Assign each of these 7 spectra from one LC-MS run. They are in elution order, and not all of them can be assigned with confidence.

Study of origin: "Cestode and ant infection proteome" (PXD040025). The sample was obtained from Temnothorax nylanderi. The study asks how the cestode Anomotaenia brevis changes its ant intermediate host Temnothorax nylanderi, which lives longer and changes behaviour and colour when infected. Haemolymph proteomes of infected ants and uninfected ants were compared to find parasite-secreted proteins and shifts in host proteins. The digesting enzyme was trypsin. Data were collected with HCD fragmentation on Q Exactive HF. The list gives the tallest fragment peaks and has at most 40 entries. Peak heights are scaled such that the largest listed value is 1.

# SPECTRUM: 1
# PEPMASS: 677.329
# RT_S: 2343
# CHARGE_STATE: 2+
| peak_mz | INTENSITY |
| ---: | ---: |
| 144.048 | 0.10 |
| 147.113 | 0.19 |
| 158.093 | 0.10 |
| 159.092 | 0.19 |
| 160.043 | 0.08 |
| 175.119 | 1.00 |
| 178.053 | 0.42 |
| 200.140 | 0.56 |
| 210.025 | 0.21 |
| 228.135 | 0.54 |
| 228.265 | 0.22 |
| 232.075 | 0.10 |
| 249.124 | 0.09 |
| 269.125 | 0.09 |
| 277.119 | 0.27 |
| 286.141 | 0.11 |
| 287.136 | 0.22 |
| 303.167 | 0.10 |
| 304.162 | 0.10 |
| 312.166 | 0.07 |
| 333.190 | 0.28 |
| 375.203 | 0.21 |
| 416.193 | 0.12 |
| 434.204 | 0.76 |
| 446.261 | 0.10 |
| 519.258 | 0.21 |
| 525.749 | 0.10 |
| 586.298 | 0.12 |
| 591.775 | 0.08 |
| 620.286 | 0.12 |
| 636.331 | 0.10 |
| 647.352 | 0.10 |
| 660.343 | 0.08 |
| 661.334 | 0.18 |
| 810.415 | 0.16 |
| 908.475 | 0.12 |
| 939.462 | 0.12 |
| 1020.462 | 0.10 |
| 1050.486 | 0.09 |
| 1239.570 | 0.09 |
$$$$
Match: LGDQEYKGEWK isolated at M+1 0.99
Molecular formula: C61H89N15O20
Calculated mass: 1351.6408 Da
Annotation: 147.11 = y1, 333.19 = y2, 519.26 = y4, 647.35 = y5, 810.42 = y6, 939.46 = y7, 591.78 = y9(2+), 1239.57 = y10, 620.29 = y10(2+), 286.14 = b3, 1020.46 = b9, 1050.49 = y8-NH3, 525.75 = y8-NH3(2+), 159.09 = immonium W

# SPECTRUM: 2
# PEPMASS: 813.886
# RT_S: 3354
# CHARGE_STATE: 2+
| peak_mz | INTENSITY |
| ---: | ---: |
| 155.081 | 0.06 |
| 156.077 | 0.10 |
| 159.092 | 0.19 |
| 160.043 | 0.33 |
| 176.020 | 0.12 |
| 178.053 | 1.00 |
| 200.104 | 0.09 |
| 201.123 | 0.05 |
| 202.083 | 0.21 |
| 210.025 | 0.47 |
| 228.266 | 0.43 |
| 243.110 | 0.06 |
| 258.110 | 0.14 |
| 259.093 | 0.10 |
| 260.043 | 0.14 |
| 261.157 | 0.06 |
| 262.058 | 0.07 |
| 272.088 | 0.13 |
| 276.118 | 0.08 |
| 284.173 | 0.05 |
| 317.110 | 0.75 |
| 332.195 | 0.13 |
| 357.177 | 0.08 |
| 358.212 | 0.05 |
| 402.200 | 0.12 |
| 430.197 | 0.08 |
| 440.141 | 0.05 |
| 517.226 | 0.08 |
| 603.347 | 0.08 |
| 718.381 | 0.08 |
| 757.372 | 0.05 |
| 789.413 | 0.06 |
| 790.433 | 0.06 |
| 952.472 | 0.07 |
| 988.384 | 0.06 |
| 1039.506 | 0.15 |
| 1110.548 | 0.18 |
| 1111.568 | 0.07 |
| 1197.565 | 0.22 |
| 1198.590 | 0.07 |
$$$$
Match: (cam)-SGDISASYADASIANK 0.70; something else 0.30
Annotation: 261.16 = y2, 332.20 = y3, 603.35 = y6, 718.38 = y7, 789.41 = y8, 952.47 = y9, 1039.51 = y10, 1110.55 = y11, 1197.57 = y12, 202.08 = b2, 317.11 = b3, 430.20 = b4, 517.23 = b5, 402.20 = a4, 258.11 = int ADA

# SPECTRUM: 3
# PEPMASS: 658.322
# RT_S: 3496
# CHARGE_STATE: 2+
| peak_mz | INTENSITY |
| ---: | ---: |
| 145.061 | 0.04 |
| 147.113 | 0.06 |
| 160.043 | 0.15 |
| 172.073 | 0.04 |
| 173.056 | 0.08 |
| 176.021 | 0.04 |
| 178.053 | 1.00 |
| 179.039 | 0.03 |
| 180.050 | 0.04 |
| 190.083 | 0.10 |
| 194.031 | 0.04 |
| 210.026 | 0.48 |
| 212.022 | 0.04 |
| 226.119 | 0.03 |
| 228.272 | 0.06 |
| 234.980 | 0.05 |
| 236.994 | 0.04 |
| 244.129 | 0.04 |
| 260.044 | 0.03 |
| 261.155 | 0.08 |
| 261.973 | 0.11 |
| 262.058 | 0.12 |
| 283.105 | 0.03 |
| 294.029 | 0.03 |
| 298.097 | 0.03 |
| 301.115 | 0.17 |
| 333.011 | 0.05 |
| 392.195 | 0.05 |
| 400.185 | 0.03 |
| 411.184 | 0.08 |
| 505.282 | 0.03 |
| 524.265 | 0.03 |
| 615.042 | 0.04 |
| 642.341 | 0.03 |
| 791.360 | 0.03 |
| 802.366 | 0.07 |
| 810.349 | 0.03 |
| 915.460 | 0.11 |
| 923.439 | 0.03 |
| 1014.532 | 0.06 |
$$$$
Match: DGQVLC(cam)HLMNK isolated at M+1 0.99
Molecular formula: C54H91N17O17S2
Calculated mass: 1313.6220 Da
Annotation: 147.11 = y1, 261.16 = y2, 392.20 = y3, 505.28 = y4, 642.34 = y5, 802.37 = y6, 915.46 = y7, 1014.53 = y8, 173.06 = b2, 301.12 = b3, 400.19 = b4, 810.35 = b7, 923.44 = b8, 244.13 = y2-NH3, 283.11 = b3-H2O, 145.06 = a2, 411.18 = int LC(cam)H, 524.27 = int LC(cam)HL

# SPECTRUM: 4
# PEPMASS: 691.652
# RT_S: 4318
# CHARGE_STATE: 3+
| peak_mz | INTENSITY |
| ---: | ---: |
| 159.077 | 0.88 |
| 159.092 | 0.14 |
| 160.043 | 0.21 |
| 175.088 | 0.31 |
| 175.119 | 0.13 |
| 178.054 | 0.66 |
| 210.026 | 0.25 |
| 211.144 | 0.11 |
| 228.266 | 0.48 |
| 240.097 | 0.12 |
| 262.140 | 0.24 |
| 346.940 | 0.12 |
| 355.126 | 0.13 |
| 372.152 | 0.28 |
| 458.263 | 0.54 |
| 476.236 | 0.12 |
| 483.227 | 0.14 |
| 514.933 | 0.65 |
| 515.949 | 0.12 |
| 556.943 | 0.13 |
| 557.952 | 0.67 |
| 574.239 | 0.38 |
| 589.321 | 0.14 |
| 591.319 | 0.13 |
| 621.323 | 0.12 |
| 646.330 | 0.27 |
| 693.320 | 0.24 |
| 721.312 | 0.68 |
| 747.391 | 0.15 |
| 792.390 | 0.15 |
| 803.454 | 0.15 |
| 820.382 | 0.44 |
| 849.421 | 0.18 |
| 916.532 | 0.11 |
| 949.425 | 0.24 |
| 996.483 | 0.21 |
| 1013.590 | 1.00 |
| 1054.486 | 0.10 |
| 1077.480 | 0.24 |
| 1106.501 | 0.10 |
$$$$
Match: (cam)-RAEC(cam)FVEQFNNYPVDK 0.60; RAE(cam)C(cam)FVEQFNNYPVDK 0.10; something else 0.30
Localization is not certain.
Annotation (best match): 262.14 = y2, 458.26 = y4, 621.32 = y5, 849.42 = y7, 996.48 = y8, 574.24 = b4, 721.31 = b5, 820.38 = b6, 949.43 = b7, 1077.48 = b8, 693.32 = a5, 792.39 = a6

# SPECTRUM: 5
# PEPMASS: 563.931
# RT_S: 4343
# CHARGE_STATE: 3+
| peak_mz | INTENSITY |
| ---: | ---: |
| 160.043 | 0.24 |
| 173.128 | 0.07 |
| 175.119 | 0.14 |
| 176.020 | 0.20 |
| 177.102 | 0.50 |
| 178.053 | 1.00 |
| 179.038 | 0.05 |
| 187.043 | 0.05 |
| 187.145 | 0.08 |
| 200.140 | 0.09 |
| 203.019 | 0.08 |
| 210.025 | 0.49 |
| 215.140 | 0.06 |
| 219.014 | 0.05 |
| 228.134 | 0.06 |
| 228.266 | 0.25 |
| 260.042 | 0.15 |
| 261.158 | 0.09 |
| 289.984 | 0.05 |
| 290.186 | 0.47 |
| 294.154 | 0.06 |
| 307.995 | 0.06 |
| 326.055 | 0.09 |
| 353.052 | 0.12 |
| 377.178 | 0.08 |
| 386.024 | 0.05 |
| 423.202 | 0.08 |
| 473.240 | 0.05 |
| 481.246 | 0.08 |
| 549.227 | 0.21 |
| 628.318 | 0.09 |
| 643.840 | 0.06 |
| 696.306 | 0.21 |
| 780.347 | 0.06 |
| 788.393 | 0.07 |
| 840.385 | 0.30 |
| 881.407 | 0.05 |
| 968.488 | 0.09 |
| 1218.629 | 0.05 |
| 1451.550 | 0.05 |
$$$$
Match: (cam)-VHEELDTIFGDSDR 0.25; VH(cam)EELDTIFGDSDR 0.15; something else 0.60
Localization is not certain.
Annotation (best match): 175.12 = y1, 377.18 = y3, 549.23 = y5, 696.31 = y6, 294.15 = b2, 423.20 = b3, 780.35 = b6, 881.41 = b7

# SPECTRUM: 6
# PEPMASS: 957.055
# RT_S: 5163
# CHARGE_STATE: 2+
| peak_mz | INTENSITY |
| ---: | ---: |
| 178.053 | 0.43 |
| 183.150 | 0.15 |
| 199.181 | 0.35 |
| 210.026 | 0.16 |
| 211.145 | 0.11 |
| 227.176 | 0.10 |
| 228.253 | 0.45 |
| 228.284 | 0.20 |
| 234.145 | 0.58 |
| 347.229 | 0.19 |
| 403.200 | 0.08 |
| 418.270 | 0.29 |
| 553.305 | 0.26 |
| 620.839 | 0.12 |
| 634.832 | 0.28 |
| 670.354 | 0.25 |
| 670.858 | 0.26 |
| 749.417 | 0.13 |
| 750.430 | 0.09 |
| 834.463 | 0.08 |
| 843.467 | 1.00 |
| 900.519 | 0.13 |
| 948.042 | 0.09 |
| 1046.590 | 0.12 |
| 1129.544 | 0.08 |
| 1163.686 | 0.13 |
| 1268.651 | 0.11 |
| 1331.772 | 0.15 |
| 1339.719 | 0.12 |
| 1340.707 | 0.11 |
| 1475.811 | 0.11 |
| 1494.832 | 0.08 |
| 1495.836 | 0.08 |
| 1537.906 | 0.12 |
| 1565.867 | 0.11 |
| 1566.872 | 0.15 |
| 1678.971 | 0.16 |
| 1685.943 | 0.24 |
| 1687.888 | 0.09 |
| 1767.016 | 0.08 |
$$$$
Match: LLPLASDRPISPAYALSK isolated at M+1 0.90
Molecular formula: C88H146N22O25
Calculated mass: 1911.0829 Da
Protein: Farnesol dehydrogenase-like (LOC112465571, A0A6J1R7Y3)
Annotation: 234.15 = y2, 347.23 = y3, 418.27 = y4, 749.42 = y7, 1046.59 = y10, 1475.81 = y14, 1685.94 = y16, 843.47 = y16(2+), 227.18 = b2, 1163.69 = b11, 1331.77 = b13, 1494.83 = b14, 1565.87 = b15, 1678.97 = b16, 834.46 = y16-H2O(2+), 199.18 = a2, 948.04 = precursor-NH3(2+), 183.15 = int LP-CO, 211.15 = int LP, 403.20 = int PAYA, 1495.84 = b14 13C, 1566.87 = b15 13C

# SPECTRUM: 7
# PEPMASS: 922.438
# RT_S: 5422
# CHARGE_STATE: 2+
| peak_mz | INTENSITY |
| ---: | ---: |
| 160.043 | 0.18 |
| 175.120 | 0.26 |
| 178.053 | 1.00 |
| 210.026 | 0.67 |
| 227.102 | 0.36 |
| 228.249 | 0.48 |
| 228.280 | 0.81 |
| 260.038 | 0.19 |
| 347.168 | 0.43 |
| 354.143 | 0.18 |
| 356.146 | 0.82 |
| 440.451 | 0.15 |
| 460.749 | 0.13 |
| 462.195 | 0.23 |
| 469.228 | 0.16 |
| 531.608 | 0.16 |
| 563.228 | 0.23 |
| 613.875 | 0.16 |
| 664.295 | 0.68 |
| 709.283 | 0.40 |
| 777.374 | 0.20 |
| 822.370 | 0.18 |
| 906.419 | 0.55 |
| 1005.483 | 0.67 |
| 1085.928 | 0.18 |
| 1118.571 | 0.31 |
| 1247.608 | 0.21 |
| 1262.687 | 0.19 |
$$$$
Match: QQNPEEIVEITTN(deam)GDR 0.99
Molecular formula: C75H122N22O32
Calculated mass: 1842.8596 Da
Annotation: 175.12 = y1, 347.17 = y3, 462.20 = y4, 664.30 = y6, 777.37 = y7, 906.42 = y8, 1005.48 = y9, 1118.57 = y10, 1247.61 = y11, 354.14 = b3-NH3, 709.28 = b6-NH3, 822.37 = b7-NH3, 227.10 = int PE, 356.15 = int PEE, 469.23 = int PEEI